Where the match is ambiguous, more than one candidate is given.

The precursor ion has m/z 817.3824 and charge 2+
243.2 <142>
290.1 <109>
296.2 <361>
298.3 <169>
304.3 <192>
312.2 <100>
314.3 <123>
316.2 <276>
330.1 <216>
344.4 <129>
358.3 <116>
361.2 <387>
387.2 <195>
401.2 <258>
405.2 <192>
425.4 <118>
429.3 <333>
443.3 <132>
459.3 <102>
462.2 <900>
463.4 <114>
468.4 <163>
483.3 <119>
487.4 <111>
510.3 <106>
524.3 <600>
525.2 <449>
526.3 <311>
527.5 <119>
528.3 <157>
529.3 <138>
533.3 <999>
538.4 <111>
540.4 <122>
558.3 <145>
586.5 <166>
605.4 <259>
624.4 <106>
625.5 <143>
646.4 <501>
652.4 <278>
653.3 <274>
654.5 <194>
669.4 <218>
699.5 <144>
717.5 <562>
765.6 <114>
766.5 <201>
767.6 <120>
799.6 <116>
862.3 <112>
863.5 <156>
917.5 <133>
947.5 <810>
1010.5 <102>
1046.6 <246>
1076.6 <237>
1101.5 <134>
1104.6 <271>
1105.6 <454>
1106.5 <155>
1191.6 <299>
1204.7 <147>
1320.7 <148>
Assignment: VTLEDEN(deam)DALATADR (0.95)
Mods: deamidation on N7
Elemental formula: C66H108N18O30
Calculated mass: 1632.7479 Da
Error: +1.5 ppm
Matched intensity: 44%
Bond coverage: 10 of 14
Fragment assignments: y2+ at 290.1, b3-H2O+ at 296.2, b3+ at 314.3, y3+ at 361.2, b4-H2O+ at 425.4, b4+ at 443.3, y4+ at 462.2, y5+ at 533.3, b5-H2O+ at 540.4, b5+ at 558.3, y6+ at 646.4, b6-H2O+ at 669.4, y7-H2O+ at 699.5, y7+ at 717.5, b8+ at 917.5, y9+ at 947.5, y10+ at 1076.6, b10+ at 1101.5, y11+ at 1191.6, y12+ at 1320.7

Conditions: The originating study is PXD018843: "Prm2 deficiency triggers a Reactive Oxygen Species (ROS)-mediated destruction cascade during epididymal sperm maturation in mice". Sample organism: Mus musculus. Proteins were digested with trypsin. Instrument: LTQ Orbitrap Elite; fragmentation: CID. Fragment tolerance: 0.5 m/z.